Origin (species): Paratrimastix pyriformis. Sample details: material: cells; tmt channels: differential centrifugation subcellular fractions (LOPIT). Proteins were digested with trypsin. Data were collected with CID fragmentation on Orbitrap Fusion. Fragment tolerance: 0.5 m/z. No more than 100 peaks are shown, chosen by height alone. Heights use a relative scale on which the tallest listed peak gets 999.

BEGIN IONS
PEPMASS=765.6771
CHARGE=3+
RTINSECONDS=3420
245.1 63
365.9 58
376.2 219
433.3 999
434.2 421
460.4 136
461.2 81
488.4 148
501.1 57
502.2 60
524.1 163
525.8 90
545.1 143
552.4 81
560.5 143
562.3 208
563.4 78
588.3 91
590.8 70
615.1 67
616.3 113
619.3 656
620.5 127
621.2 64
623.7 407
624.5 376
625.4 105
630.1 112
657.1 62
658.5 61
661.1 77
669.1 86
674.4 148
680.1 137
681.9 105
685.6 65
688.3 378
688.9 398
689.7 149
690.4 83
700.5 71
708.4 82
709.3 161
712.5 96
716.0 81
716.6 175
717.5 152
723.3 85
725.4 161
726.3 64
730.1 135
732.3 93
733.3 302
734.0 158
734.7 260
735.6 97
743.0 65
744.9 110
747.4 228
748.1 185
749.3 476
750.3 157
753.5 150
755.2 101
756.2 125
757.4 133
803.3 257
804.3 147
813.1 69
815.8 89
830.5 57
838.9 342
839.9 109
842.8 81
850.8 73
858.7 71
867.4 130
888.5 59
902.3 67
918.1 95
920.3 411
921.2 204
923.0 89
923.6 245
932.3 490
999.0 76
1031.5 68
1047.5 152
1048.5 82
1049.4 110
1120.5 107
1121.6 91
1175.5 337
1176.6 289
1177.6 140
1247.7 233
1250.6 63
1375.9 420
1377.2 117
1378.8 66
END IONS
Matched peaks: 376.2 -> y1, 433.3 -> y2, 562.3 -> y3, 619.3 -> y4, 920.3 -> y7, 1049.4 -> y8, 1120.5 -> y9, 545.1 -> b3, 803.3 -> b5, 1047.5 -> b7, 1175.5 -> b8, 588.3 -> b8²⁺, 623.7 -> b9²⁺, 688.3 -> b10²⁺, 838.9 -> b13²⁺, 932.3 -> b15²⁺, 902.3 -> y7-H2O, 1031.5 -> y8-H2O, 923.0 -> b15-H2O²⁺, 563.4 -> y3+i, 620.5 -> y4+i, 804.3 -> b5+i, 921.2 -> y7+i, 1048.5 -> b7+i, 1121.6 -> y9+i, 1176.6 -> b8+i
Leading candidate: [TMT6plex]-DAEEEDEQAEGDEGEGK[TMT6plex]
Confidence: 0.99
Modifications: a TMT 6/10/11-plex tag on the N-terminus and a TMT 6/10/11-plex tag on K17
Elemental formula: C86[13C]8H145N21[15N]2O43
Calculated mass: 2294.0076 Da
Mass error: +0.8 ppm
Share of listed intensity explained: 40%
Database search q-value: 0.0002